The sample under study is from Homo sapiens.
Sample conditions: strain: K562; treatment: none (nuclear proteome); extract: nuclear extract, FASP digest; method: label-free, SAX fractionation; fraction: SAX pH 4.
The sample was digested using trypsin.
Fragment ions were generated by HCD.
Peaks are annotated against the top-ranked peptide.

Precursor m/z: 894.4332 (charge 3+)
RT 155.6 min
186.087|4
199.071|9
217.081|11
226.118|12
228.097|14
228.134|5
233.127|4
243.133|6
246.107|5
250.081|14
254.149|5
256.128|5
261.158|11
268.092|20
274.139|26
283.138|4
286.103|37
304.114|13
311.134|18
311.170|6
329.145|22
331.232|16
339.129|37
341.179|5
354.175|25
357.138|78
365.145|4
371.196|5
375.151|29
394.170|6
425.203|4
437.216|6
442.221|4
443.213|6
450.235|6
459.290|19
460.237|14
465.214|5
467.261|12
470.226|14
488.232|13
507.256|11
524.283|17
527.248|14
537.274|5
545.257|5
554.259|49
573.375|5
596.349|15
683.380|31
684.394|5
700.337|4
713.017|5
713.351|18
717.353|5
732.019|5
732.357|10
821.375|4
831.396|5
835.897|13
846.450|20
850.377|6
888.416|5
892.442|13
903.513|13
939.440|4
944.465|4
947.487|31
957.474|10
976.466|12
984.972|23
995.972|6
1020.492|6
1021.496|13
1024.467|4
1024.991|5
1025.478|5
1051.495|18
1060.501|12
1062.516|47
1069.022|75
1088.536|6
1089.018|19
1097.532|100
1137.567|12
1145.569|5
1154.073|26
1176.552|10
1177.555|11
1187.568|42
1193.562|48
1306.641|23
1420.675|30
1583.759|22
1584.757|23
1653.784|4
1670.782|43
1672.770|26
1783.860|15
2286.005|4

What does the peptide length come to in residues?
25 residues long.

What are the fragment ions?
331.23 y3 +ALK, 459.29 y4 +Q, 596.35 y5 +H, 683.38 y6 +S, 846.45 y7 +Y, 947.49 y8 +T, 1062.52 y9 +D, 1193.56 y10 +M, 1306.64 y11 +L, 1420.68 y12 +N, 1583.76 y13 +Y, 1670.78 y14 +S, 835.90 y14^2, 1783.86 y15 +L, 892.44 y15^2, 984.97 y17^2 +GQ, 1020.49 y18^2 +A, 1069.02 y19^2 +P, 1097.53 y20^2 +G, 1154.07 y21^2 +L, 217.08 b2 +ES, 304.11 b3 +S, 375.15 b4 +A, 488.23 b5 +L, 545.26 b6 +G, 713.35 b8 +PA, 1176.55 y10-NH3, 976.47 y17-NH3^2, 1060.50 y19-NH3^2, 1088.54 y20-H2O^2, 1089.02 y20-NH3^2, 1145.57 y21-NH3^2, 199.07 b2-H2O, 286.10 b3-H2O, 357.14 b4-H2O, 470.23 b5-H2O, 527.25 b6-H2O, 460.24 a5, 888.42 parent-H2O^3, 186.09 internal GQ, 226.12 internal GPA, 228.10 internal SSA-H2O, 228.13 internal NL, 246.11 internal SSA, 283.14 internal GPAG, 354.18 internal PAGQ, 365.15 internal SYN, 467.26 internal PAGQL, 1177.56 y10-NH3 iso1, 1584.76 y13 iso1

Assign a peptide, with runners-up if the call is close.
ESSALGPAGQLSYNLMDTYSHQALK (high)

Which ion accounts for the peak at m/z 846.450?
The identity of the m/z 846.450 peak is y7: the last 7 residues (YSHQALK), charge 1+.